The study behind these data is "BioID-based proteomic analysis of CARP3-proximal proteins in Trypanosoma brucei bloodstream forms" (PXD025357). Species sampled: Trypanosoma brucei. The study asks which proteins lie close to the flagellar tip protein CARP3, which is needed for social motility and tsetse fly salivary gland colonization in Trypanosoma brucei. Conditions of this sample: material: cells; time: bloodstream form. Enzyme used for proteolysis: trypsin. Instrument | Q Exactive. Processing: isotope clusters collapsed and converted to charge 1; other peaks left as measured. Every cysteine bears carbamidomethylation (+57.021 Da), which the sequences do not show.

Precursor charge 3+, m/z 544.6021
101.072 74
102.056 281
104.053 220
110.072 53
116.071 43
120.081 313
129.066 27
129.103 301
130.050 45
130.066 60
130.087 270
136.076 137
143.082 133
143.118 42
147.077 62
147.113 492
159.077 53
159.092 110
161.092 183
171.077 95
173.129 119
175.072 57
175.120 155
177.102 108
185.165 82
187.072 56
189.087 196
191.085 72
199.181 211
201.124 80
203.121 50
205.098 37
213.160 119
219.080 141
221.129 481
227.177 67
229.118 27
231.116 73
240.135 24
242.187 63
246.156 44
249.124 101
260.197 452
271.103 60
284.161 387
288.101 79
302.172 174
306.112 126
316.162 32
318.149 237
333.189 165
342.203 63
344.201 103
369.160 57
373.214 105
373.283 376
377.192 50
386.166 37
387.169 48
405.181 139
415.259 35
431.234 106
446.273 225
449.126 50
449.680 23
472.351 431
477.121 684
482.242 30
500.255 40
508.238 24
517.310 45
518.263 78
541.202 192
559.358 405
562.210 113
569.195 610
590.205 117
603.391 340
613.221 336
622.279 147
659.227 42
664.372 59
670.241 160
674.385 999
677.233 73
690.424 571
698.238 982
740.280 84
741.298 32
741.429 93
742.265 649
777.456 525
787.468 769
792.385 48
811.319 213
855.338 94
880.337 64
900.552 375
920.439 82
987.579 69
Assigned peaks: 147.113 = y1, 260.197 = y2, 373.283 = y3, 472.351 = y4, 603.391 = y5, 690.424 = y6, 777.456 = y7, 249.124 = b2, 613.221 = b5, 742.265 = b6, 129.103 = y1-H2O, 130.087 = y1-NH3, 242.187 = y2-H2O, 231.116 = b2-H2O, 221.129 = a2, 288.101 = int. SSM-H2O, 306.112 = int. SSM, 318.149 = int. SMV, 344.201 = int. MVL, 405.181 = int. SSMV, 431.234 = int. SMVL, 102.056 = imm E, 104.053 = imm M, 120.081 = imm F
Likeliest peptide: TFNPEEISSMVLLK and an aluminium ion in place of three protons (+23.958 Da), position not fixed by the fragments (confidence 90%)